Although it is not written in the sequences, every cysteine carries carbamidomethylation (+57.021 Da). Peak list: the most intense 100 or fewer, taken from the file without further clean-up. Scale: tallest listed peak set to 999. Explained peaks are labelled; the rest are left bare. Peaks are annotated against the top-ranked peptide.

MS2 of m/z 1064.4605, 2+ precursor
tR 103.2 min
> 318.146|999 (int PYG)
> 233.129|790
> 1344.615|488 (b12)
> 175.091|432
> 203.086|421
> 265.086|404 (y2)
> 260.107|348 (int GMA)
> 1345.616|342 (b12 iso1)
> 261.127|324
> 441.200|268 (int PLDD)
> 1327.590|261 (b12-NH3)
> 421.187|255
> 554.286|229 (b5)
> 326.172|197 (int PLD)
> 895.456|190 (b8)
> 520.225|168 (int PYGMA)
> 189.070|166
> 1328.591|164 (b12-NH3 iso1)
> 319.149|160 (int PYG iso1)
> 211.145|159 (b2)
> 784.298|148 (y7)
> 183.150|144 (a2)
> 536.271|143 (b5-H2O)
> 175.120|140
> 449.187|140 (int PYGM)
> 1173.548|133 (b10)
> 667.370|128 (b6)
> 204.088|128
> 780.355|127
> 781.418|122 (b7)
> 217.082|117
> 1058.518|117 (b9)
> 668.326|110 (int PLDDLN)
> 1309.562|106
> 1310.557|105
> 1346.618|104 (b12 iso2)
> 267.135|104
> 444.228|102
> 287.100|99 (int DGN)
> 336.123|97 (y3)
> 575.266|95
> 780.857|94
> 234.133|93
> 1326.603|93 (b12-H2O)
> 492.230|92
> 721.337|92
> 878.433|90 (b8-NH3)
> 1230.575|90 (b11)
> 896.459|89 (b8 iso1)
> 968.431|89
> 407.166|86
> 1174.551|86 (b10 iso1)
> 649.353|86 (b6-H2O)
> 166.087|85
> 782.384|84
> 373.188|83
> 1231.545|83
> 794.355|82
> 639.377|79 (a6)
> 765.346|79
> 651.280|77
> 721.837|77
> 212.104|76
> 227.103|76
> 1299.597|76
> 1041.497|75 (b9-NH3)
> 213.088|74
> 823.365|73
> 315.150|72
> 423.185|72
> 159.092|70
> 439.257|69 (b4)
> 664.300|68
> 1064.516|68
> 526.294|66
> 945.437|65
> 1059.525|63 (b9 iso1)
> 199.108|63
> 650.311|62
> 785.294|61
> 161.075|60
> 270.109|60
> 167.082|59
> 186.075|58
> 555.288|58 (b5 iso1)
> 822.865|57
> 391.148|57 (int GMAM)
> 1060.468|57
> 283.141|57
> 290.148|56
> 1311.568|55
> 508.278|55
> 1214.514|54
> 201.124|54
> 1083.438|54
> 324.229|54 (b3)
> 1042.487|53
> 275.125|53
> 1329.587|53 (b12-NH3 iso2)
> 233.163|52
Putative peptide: LPLDDLNNYDGNPYGMAMD - 99%
Mods: none
Precursor error: +6.5 ppm
Share of listed intensity explained: 51%
Cleavages seen: 13 of 18
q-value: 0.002
Observed mass: 2126.906 Da
Specificity: one end was not made by the enzyme
Residues whose order the peaks leave open: L1-P2, P13-M16, M18-D19

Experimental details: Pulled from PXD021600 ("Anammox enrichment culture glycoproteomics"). The study's record names Candidatus Kuenenia stuttgartensis and Candidatus Brocadia sapporoensis. Conditions of this sample: material: enrichment culture biomass. Digestion of the proteins employed trypsin. Recorded with HCD fragmentation (instrument: Q Exactive).